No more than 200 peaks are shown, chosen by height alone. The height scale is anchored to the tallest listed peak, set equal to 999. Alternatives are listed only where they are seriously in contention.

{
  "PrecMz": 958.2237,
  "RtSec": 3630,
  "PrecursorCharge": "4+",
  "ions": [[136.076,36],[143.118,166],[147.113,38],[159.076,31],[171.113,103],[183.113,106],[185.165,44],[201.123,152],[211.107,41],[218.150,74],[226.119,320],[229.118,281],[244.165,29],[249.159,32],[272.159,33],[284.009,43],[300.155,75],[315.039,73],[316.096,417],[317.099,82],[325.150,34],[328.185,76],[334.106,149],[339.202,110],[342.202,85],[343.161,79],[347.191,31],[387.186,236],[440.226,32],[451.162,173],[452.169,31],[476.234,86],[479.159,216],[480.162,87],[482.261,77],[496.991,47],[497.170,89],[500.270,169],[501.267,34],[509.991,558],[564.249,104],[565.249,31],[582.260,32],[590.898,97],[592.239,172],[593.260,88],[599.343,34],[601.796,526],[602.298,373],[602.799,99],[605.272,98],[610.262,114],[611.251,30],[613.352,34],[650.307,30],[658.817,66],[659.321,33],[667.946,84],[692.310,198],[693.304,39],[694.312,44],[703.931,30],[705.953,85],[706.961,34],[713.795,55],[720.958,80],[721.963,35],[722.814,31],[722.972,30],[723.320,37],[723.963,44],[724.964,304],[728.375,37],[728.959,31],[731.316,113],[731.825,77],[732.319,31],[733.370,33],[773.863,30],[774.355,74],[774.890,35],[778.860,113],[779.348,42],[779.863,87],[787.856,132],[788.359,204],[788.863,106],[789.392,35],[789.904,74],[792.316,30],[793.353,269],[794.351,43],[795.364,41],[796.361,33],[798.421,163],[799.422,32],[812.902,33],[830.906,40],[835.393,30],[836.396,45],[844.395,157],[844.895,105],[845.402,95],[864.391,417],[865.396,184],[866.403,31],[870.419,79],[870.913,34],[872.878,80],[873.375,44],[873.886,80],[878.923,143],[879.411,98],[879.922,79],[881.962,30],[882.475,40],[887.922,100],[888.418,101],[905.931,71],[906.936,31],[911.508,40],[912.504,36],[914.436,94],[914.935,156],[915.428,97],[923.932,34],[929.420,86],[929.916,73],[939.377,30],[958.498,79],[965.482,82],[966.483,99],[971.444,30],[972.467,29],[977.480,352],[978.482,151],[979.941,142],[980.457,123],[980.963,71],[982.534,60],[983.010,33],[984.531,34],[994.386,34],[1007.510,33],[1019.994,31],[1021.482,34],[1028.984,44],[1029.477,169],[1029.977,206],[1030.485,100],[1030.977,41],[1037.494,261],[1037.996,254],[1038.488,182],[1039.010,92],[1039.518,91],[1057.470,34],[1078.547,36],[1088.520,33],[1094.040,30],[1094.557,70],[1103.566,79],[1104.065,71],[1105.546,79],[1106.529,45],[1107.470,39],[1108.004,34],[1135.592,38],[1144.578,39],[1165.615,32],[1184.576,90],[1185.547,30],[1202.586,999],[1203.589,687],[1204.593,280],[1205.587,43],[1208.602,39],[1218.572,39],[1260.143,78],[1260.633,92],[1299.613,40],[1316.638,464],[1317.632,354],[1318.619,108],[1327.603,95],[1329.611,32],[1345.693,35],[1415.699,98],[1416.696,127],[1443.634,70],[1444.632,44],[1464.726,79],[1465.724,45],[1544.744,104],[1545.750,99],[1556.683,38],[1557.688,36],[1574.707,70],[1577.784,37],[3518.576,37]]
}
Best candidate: EGM(+15.99)YIAEEIHNTGLLSALDLVEVNPQLATSEEEAK (confidence 99%)
Modifications: oxidation on M3 | Mass error: +1.1 ppm | Protein: Arginase-2, mitochondrial (ARG2, P78540) | Protein's organism: Homo sapiens
Matched peaks: imm Y = 136.076, internal GL-CO = 143.118, y1 = 147.113, a2 = 159.076, internal GL = 171.113, y2-NH3 = 201.123, y2 = 218.150, internal PQ = 226.119, internal LD = 229.118, internal TGL = 272.159, internal ALD = 300.155, b3-H2O = 316.096, b3-H2O isotope = 317.099, internal EVN-H2O = 325.150, internal DLV = 328.185, b3 = 334.106, internal PQL = 339.202, internal LDL = 342.202, internal EVN = 343.161, y3 = 347.191, internal SALD = 387.186, y4 = 476.234, b4-H2O = 479.159, b4-H2O isotope = 480.162, b4 = 497.170, a5 = 582.260, b5-H2O = 592.239, y11++ = 601.796, y11++ isotope = 602.298, y11++ 2nd isotope = 602.799, y5 = 605.272, b5 = 610.262, y12-NH3++ = 650.307, y12++ = 658.817, y12++ isotope = 659.321, y6 = 692.310, b13-NH3++ = 722.814, b13-NH3++ isotope = 723.320, b13++ = 731.316, b14-H2O++ = 778.860, b14-NH3++ = 779.348, b14++ = 787.856, b14++ isotope = 788.359, b14++ 2nd isotope = 788.863, b7-H2O = 792.316, y7 = 793.353, y7 isotope = 794.351, b15-H2O++ = 835.393, b15++ = 844.395, b15++ isotope = 844.895, b15++ 2nd isotope = 845.402, y8 = 864.391, y8 isotope = 865.396, y8 2nd isotope = 866.403, b16-H2O++ = 878.923, b16-NH3++ = 879.411, b16++ = 887.922, b16++ isotope = 888.418, b17-H2O++ = 914.436, b17-NH3++ = 914.935, b8 = 939.377, y9 = 977.480, y9 isotope = 978.482, y28+++ = 1007.510, y19-NH3++ = 1019.994, b19-NH3++ = 1028.984, b19++ = 1037.494, b19++ isotope = 1037.996, y10-NH3 = 1088.520, b20++ = 1094.040, y10 = 1105.546, y11-H2O = 1184.576, y11-NH3 = 1185.547, y11 = 1202.586, y11 isotope = 1203.589, y11 2nd isotope = 1204.593, y11 3rd isotope = 1205.587, y12-NH3 = 1299.613, y12 = 1316.638, y12 isotope = 1317.632, y13 = 1415.699, y13 isotope = 1416.696, b13-H2O = 1443.634, b13-H2O isotope = 1444.632, y14 = 1544.744, y14 isotope = 1545.750, b14-H2O = 1556.683, b14-H2O isotope = 1557.688, b14 = 1574.707

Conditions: Sample species: Homo sapiens. The digestion used trypsin. Fragment ions were generated by HCD.